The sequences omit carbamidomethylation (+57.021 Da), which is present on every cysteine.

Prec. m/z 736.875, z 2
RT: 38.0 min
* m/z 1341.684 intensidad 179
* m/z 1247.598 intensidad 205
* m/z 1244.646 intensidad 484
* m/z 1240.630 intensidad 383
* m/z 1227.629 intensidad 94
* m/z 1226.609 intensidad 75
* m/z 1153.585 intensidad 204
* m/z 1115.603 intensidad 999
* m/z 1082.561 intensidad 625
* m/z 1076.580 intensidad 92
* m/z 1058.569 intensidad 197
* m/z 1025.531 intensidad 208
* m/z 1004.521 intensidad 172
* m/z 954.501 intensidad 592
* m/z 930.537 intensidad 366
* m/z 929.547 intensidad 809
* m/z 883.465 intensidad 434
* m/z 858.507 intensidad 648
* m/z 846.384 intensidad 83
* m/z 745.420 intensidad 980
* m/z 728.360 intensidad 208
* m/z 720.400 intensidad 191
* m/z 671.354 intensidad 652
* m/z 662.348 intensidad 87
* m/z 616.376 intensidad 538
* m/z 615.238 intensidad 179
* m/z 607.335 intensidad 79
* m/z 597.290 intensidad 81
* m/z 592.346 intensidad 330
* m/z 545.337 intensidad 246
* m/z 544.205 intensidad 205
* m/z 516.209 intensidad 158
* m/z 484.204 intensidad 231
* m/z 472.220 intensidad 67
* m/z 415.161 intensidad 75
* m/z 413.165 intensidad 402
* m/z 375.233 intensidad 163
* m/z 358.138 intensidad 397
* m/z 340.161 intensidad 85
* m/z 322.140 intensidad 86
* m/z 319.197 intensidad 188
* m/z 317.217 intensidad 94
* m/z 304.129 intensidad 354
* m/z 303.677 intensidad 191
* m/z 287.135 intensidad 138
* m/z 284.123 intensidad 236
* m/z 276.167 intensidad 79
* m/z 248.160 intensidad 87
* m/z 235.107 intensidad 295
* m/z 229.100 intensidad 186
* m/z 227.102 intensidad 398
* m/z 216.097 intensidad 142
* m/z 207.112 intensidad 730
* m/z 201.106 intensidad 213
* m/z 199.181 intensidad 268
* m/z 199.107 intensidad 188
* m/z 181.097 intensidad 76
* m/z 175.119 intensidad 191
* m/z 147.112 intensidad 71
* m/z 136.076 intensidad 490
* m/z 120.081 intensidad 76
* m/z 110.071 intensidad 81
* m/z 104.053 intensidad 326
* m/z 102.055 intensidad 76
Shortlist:
#1 MPEGEAIEAGIVTR	99%
Modifications: none
Bonds covered: 12 of 13
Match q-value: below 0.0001
Peak annotations:
mz,ion
102.055,Imm-E
104.053,Imm-M
175.119,y1+
199.107,int(PE-CO)
201.106,a2+
227.102,int(PE)
229.100,b2+
276.167,y2+
284.123,int(PEG)
358.138,b3+
375.233,y3+
413.165,int(PEGE)
415.161,b4+
484.204,int(PEGEA)
516.209,a5+
544.205,b5+
545.337,y5+
597.290,int(PEGEAI)
615.238,b6+
616.376,y6+
662.348,y13-H2O++
671.354,y13++
728.360,precursor-NH3++
745.420,y7+
858.507,y8+
929.547,y9+
1058.569,y10+
1115.603,y11+
1227.629,y12-NH3+
1244.646,y12+
1341.684,y13+
Likely interfering peptide: AYSAGAAYQFQGLK (2+), giving y1+ 147.112, b2+ 235.107, y3+ 317.217, b3+ 322.140, y5+ 592.346, y6+ 720.400, y7+ 883.465, y8+ 954.501, y10+ 1082.561, y12+ 1240.630

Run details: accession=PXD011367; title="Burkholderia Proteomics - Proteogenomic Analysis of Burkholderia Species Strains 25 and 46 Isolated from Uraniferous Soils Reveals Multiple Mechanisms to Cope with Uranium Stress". The sample is from Burkholderia sp. H5.7(2011). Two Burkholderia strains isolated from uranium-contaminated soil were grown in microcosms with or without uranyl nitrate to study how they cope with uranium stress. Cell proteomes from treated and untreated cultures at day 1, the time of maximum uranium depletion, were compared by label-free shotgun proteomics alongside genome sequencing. Recorded for this sample: strain: SRS-46; genome: SAMN08567954; material: cells; treatment: untreated (no uranium); dose: 0 µM uranium; time: 1 day; medium: 4 M medium with 0.04% yeast extract. Proteins were proteolysed with trypsin. Mass spectrometer: Q Exactive.